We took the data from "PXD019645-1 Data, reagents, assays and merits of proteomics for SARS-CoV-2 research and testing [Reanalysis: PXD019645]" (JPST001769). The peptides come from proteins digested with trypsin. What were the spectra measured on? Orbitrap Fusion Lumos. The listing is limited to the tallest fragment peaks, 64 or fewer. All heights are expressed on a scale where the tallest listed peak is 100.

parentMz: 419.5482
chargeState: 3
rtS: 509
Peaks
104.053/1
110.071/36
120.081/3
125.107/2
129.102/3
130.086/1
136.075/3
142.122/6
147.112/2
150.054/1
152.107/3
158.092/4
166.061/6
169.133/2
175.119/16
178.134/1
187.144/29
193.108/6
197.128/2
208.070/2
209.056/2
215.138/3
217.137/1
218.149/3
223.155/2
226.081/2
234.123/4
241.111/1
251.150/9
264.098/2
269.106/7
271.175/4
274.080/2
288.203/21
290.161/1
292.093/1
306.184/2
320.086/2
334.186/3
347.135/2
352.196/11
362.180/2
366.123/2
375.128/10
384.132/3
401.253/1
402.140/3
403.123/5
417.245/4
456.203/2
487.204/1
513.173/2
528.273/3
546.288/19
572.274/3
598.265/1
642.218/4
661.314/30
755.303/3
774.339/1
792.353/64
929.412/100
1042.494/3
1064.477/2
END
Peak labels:
y1 +R: 175.119
y2 +L: 288.203
y3 +E: 417.245
y4 +E: 546.288
y5 +D: 661.314
y6 +M: 792.353
y7 +H: 929.412
y8 +I: 1042.494
y9^2 +T: 572.274
b2 +LT: 215.138
y1-NH3: 158.092
y2-NH3: 271.175
y4-H2O: 528.273
y6-H2O: 774.339
y7-H2O^2: 456.203
b2-H2O: 197.128
a2: 187.144
internal-IH-CO: 223.155
internal-HM-CO: 241.111
internal-IH: 251.150
internal-HM: 269.106
internal-TIH-H2O: 334.186
internal-TIH: 352.196
internal-HMD: 384.132
internal-DEEL: 487.204
internal-HMDE: 513.173
immonium M: 104.053
immonium H: 110.071
Assignment: LTIHMDEELR
Reliability: 0.99
Other candidates: none
Theoretical neutral mass: 1255.6231 Da | Precursor error: -0.2 ppm | Bond coverage: 9 of 9 | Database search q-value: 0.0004 | Precursor neutral mass: 1255.623 Da | Residues whose order the peaks leave open: none